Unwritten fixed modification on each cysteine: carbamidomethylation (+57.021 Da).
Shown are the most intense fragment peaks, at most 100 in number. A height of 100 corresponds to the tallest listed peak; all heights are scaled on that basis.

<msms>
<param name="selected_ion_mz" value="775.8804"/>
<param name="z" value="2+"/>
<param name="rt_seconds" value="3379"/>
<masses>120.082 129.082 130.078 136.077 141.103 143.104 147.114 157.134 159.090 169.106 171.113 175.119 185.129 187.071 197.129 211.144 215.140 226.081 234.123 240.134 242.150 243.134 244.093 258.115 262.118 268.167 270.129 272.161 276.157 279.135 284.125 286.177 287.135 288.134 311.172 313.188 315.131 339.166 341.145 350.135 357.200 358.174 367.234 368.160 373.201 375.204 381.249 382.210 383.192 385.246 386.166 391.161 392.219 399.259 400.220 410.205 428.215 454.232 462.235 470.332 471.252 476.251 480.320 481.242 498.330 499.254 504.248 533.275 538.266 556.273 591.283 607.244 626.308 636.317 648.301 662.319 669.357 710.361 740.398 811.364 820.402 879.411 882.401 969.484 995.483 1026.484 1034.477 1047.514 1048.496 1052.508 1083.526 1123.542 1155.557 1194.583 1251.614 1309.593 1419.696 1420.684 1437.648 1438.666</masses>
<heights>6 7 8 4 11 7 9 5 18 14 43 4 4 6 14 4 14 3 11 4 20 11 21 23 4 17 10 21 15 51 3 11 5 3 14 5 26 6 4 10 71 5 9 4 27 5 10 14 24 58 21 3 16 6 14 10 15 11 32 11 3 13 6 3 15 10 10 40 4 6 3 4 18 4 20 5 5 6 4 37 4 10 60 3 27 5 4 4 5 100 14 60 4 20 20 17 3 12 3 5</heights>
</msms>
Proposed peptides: {"LGADAAGLAYDAWEK": 0.99}
Mods: none
Chemical formula: C70H103N17O23
Calculated mass: 1549.7413 Da
Error: +3.2 ppm
Backbone bonds with an ion: 13 of 14
Organism: Brucella abortus
Annotation: 136.08: imm Y, 147.11: y1, 157.13: LA-CO internal, 159.09: imm W, 171.11: b2, 185.13: LA internal, 187.07: AD internal, 242.15: b3, 244.09: GAD internal, 276.16: y2, 313.19: AAGL internal, 315.13: GADA internal, 339.17: b4-H2O, 350.14: AYD internal, 400.22: a5, 410.21: b5-H2O, 428.22: b5, 462.24: y3, 481.24: b6-H2O, 499.25: b6, 533.28: y4, 538.27: b7-H2O, 556.27: b7, 648.30: y5, 669.36: b8, 740.40: b9, 811.36: y6, 882.40: y7, 995.48: y8, 1052.51: y9, 1123.54: y10, 1194.58: y11, 1309.59: y12
Likely co-fragmented peptide: LENFIWTPAPAGGPYQAHPEK/3 at m/z 775.06, with 243.13: b2, 504.25: b4, 969.48: y8, 1083.53: y10, 1251.61: y12, 1419.70: y14

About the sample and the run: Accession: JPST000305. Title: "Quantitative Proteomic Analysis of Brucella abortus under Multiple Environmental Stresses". The sample is from Brucella abortus. Sample conditions: strain: 104-M; material: cells. The digesting enzyme was trypsin. Which instrument? Q Exactive.